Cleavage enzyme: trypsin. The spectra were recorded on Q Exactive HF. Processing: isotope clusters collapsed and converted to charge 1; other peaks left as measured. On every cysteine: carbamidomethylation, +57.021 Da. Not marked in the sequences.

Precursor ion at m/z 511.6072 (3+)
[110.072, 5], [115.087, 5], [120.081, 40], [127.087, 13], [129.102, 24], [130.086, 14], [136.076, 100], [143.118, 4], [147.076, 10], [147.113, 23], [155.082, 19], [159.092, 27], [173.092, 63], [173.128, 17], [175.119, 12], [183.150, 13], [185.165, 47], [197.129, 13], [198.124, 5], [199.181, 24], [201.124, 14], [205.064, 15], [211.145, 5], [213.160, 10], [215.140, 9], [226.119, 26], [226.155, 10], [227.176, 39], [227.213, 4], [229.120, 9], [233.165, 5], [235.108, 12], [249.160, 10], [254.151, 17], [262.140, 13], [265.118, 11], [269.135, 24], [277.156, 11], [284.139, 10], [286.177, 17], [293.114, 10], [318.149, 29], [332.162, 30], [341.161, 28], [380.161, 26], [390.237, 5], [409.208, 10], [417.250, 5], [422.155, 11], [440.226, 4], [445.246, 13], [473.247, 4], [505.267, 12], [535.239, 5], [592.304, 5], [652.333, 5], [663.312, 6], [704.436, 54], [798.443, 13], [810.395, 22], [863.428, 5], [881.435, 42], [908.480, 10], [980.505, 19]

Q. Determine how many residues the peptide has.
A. 14 amino acid residues.

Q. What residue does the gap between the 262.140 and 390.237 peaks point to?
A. The observed gap, 128.097, agrees with the residue mass of lysine (K), 128.095.

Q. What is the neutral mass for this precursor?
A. With 1.00728 as the proton mass, (m/z − 1.00728) × 3 = 1531.800 Da.

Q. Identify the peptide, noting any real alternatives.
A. LVGPWVAGTFDKDK
Certainty: firm

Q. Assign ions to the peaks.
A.
147.113: y1 +K
262.140: y2 +D
390.237: y3 +K
505.267: y4 +D
652.333: y5 +F
810.395: y7 +GT
881.435: y8 +A
980.505: y9 +V
213.160: b2 +LV
129.102: y1-H2O
130.086: y1-NH3
863.428: y8-H2O
185.165: a2
254.151: internal-VGP
341.161: internal-GPW
120.081: immonium F
159.092: immonium W

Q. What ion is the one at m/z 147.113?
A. m/z 147.113 is y1: the last residue (K), charge 1+.

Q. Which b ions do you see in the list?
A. b2.

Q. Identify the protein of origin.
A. E3 ubiquitin-protein ligase listerin (SMACR_04659, A0A8S8ZRZ2), residues 119 to 132.

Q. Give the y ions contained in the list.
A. y1, y2, y3, y4, y5, y7, y8 and y9.